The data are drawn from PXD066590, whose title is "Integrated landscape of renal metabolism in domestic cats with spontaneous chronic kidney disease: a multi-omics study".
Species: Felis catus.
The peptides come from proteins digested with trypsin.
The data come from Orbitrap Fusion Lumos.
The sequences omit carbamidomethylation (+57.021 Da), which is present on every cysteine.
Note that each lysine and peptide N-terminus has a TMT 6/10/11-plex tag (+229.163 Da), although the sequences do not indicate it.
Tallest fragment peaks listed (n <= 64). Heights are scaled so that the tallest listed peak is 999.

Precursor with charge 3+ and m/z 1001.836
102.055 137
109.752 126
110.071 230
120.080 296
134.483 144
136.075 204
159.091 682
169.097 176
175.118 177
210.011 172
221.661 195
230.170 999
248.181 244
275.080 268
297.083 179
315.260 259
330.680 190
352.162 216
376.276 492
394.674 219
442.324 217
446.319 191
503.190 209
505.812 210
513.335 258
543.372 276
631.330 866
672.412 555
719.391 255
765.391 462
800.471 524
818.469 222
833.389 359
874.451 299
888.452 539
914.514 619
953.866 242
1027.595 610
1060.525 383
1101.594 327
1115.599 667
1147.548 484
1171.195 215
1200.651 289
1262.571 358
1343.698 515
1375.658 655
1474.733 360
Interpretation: LVTEQNLSDNWVIDSGAVSDWNVGR
Confidence: 0.99
Modifications: only the fixed ones | Molecular formula: C128[13C]4H204N35[15N]O44 | Precursor neutral mass: 3002.486 Da | Order taken from the database: L1-V2, S8-N10, G16-V18, S19-D20, W21-G24
Ions assigned: 175.12 (y1), 631.33 (y5), 833.39 (y7), 1060.53 (y10), 1147.55 (y11), 1262.57 (y12), 1375.66 (y13), 1474.73 (y14), 442.32 (b2), 543.37 (b3), 672.41 (b4), 800.47 (b5), 914.51 (b6), 1027.60 (b7), 1343.70 (b10), 315.26 (a1), 503.19 (int SDNW), 102.06 (Imm-E), 159.09 (Imm-W), 230.17 (whole tag)